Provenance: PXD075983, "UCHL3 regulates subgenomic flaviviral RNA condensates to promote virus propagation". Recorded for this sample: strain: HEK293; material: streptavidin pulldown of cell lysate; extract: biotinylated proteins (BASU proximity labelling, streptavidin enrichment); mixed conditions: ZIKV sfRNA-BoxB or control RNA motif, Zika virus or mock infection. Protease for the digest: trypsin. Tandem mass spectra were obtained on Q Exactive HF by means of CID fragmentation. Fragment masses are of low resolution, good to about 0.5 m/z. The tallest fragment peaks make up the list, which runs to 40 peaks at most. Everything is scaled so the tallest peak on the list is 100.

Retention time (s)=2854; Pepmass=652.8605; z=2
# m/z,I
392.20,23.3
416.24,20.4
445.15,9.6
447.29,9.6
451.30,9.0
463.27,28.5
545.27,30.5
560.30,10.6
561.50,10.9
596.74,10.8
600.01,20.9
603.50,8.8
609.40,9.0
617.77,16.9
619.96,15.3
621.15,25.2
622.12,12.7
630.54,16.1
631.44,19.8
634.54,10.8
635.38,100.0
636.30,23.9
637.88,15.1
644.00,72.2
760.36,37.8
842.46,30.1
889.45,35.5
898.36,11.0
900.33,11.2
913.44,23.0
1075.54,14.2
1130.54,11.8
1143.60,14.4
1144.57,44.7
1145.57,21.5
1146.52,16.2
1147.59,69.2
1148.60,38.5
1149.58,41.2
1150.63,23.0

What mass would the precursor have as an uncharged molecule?
The neutral mass is 1303.706 Da, from (m/z − 1.00728) × 2.

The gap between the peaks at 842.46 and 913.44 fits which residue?
A residue mass of 71.04, that of alanine (A), matches the observed gap of 70.98.

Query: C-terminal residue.
Arginine (R).

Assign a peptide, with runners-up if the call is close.
[TMTpro]-SAPAEEQLR - 99%

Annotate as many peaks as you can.
416.24 -> y3; 545.27 -> y4; 842.46 -> y7; 913.44 -> y8; 392.20 -> b1; 463.27 -> b2; 560.30 -> b3; 631.44 -> b4; 760.36 -> b5; 889.45 -> b6; 1130.54 -> b8; 644.00 -> p-H2O^2

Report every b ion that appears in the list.
b1, b2, b3, b4, b5, b6 and b8.